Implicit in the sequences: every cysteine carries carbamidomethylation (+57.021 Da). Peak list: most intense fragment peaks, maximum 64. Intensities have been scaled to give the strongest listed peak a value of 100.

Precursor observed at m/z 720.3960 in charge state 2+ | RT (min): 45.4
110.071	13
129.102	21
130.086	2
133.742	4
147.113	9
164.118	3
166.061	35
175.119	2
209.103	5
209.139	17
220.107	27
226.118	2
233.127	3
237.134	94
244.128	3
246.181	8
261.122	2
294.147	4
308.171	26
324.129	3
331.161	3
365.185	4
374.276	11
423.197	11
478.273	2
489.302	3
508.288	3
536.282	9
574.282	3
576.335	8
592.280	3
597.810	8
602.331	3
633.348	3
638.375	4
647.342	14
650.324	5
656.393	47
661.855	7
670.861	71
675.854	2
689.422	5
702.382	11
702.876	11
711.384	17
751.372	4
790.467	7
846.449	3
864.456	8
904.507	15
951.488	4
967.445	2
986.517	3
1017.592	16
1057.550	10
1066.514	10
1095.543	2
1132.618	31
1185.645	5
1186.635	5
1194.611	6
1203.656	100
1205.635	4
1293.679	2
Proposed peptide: VHADLNTLSDKVK
Match probability: 99%
Alternative assignments: none close
Modifications: none
Elemental formula: C62H106N18O21
Precursor mass error: -0.4 ppm
Intensity explained: 76%
Bonds covered: 12 of 12
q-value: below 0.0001
Observed mass: 1438.777 Da
Order not fixed by the main ion series: none
Fragment ions:
  110.071 H immonium
  129.102 y1-H2O
  130.086 y1-NH3
  147.113 y1
  209.103 internal-HA
  209.139 a2
  237.134 b2
  244.128 internal-DK
  246.181 y2
  308.171 b3
  324.129 internal-HAD
  331.161 internal-SDK
  374.276 y3
  423.197 b4
  489.302 y4
  508.288 a5
  536.282 b5
  576.335 y5
  597.810 b11^2
  602.331 y11^2
  647.342 b12^2
  650.324 b6
  661.855 y12-H2O^2
  670.861 y12^2
  689.422 y6
  711.384 prec-H2O^2
  751.372 b7
  790.467 y7
  846.449 b8-H2O
  864.456 b8
  904.507 y8
  951.488 b9
  1017.592 y9
  1066.514 b10
  1132.618 y10
  1185.645 y11-H2O
  1186.635 y11-NH3
  1194.611 b11
  1203.656 y11
  1293.679 b12

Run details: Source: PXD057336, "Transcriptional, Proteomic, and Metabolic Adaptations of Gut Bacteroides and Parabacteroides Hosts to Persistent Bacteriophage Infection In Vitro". Digestion enzyme: trypsin. Mass spectrometer: Orbitrap Exploris 480. Fragmentation method: HCD.